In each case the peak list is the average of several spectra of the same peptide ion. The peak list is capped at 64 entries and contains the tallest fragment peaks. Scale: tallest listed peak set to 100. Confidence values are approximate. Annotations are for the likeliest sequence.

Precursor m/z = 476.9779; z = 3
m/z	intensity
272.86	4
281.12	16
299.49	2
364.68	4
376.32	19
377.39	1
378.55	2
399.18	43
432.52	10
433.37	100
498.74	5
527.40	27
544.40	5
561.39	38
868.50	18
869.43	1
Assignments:
433.37,y2
399.18,b5(2+)
561.39,y3
527.40,b8(2+)
376.32,y1
868.50,b6
281.12,y3(2+)
498.74,b7(2+)
869.43,b6 M+1
377.39,y1 M+1
Call: (+229.16)-LDILLAQGK(+229.16)
Assignment confidence: 90%
PTMs: a TMT 6/10/11-plex tag on the N-terminus and a TMT 6/10/11-plex tag on K9
Elemental formula: C60[13C]8H119N13[15N]2O17
Monoisotopic mass: 1427.9117 Da
Share of listed intensity explained: 90%
Cleavages seen: 4 of 8

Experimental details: The sample material stems from Zea mays. Method used for fragmentation: CID. MS2 resolution: low (0.5 m/z tolerance).